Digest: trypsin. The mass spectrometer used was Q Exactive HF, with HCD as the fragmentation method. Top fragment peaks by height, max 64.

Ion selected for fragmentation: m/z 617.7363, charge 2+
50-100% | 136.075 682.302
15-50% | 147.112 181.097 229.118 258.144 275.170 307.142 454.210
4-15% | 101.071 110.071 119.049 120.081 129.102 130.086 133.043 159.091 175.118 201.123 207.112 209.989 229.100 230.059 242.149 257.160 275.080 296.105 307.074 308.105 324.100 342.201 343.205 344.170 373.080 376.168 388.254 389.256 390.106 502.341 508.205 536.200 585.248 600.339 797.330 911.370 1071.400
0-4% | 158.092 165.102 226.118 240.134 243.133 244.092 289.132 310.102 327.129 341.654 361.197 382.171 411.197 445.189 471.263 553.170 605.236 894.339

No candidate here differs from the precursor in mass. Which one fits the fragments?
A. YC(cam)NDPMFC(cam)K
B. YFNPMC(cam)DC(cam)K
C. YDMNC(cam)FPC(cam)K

Option A.

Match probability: 0.99
Identified fragments: 136.075 = imm. Y, 682.302 = y5, 307.142 = y2, 454.210 = y3, 147.112 = y1, 129.102 = y1-H2O, 324.100 = b2, 911.370 = y7, 133.043 = imm. C(cam), 390.106 = internal C(cam)ND, 130.086 = y1-NH3, 308.105 = internal FC(cam), 229.100 = internal PM, 1071.400 = y8, 296.105 = a2, 585.248 = y4, 275.080 = internal C(cam)N, 376.168 = internal PMF, 797.330 = y6, 120.081 = imm. F, 536.200 = y8 2+, 327.129 = internal NDP, 289.132 = y2-H2O, 553.170 = b4, 341.654 = y5 2+, 894.339 = y7-NH3